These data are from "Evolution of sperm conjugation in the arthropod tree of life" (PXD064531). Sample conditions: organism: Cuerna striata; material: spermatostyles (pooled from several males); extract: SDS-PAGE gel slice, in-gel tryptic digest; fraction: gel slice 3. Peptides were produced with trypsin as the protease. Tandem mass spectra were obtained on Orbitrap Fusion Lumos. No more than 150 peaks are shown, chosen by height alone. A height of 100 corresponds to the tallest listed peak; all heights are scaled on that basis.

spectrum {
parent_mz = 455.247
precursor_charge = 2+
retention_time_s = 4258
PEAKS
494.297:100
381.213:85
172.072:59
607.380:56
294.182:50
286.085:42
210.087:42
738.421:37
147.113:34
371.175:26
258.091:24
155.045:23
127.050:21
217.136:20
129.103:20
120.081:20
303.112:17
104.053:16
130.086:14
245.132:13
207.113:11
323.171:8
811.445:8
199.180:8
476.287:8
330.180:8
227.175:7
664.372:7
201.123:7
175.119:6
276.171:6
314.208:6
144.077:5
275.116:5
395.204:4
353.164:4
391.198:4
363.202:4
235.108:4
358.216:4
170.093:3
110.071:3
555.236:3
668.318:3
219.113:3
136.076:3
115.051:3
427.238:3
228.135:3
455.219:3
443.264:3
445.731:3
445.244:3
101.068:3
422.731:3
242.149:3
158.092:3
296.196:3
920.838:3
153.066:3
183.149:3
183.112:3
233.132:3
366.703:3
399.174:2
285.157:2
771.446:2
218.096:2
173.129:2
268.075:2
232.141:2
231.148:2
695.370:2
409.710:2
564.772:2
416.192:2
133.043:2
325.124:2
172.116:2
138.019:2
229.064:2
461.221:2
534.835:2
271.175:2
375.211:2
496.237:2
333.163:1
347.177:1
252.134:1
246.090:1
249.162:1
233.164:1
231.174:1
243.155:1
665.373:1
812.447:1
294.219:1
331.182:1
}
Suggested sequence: GNMIISFK
How sure: confident
Lower-ranked matches: -
Theoretical neutral mass: 908.4790 Da | Protein: J domain-containing protein (g.23900, A0A1B6F5N3) | Observed mass: 908.479 Da | Residues the ladder does not order: G1-N2
Fragment annotation:
  147.113 y1 +K
  294.182 y2 +F
  381.213 y3 +S
  494.297 y4 +I
  607.380 y5 +I
  738.421 y6 +M
  172.072 b2 +GN
  303.112 b3 +M
  416.192 b4 +I
  129.103 y1-H2O
  130.086 y1-NH3
  276.171 y2-H2O
  363.202 y3-H2O
  476.287 y4-H2O
  155.045 b2-NH3
  286.085 b3-NH3
  399.174 b4-NH3
  144.077 a2
  275.116 a3
  173.129 int(IS-CO)
  183.112 int(IS-H2O)
  199.180 int(II-CO)
  201.123 int(IS)
  207.113 int(SF-CO)
  217.136 int(MI-CO)
  218.096 int(NM-CO)
  227.175 int(II)
  235.108 int(SF)
  245.132 int(MI)
  246.090 int(NM)
  296.196 int(IIS-H2O)
  314.208 int(IIS)
  358.216 int(MII)
  104.053 imm. M
  120.081 imm. F